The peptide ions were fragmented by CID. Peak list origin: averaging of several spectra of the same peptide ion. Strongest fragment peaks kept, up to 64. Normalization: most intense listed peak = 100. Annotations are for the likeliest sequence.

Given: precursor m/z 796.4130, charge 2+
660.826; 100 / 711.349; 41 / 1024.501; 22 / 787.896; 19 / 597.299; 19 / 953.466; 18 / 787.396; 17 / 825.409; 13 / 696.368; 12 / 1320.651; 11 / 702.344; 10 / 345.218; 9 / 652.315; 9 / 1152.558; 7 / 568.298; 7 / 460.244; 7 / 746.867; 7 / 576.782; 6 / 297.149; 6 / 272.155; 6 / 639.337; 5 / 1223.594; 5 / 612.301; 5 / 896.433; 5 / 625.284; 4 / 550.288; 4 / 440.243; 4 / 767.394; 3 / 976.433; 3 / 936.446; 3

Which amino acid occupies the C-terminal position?
R (arginine).

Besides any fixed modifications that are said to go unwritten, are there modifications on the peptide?
No.

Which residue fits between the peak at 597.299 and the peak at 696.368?
Observed 99.069, residue mass 99.068, matched to valine (V).

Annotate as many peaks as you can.
660.826 (y12(2+)) | 711.349 (y13(2+)) | 1024.501 (y9) | 787.896 (precursor-18(2+) iso1) | 597.299 (y5) | 953.466 (y8) | 787.396 (precursor-18(2+)) | 825.409 (y7) | 696.368 (y6) | 1320.651 (y12) | 702.344 (y13-18(2+)) | 345.218 (y3) | 652.315 (y12-17(2+)) | 1152.558 (y10) | 568.298 (b6) | 460.244 (y4) | 746.867 (y14(2+)) | 576.782 (y10(2+)) | 297.149 (internal PAQ) | 272.155 (b3) | 639.337 (b7) | 1223.594 (y11) | 612.301 (y11(2+)) | 896.433 (b9) | 625.284 (internal PAQAQE) | 550.288 (b6-18) | 440.243 (b5) | 767.394 (b8) | 936.446 (y8-17)

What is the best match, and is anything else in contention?
VATPAQAQEVHDGLR
Confidence in the match: high, 99%
Other contenders: none close